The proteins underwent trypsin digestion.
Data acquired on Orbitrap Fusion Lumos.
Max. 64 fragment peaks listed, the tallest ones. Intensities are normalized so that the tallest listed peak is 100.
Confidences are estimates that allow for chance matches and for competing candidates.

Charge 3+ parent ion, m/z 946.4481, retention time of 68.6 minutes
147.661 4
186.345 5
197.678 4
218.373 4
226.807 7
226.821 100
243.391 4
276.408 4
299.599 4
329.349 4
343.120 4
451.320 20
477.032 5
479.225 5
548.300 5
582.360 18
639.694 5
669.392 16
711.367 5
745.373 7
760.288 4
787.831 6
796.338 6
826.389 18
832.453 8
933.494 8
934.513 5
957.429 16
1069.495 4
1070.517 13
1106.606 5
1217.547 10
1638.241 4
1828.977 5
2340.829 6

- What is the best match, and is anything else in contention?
  [TMTpro]-NEYDMLM[Oxidation]SNDGAATATYSMK[TMTpro] 99%

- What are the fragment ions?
  451.320 y1; 582.360 y2; 826.389 b4; 669.392 y3; 957.429 b5; 1070.517 b6; 1217.547 b7; 832.453 y4; 933.494 y5; 711.367 b3; 548.300 b2

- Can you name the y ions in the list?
  y1, y2, y3, y4 and y5.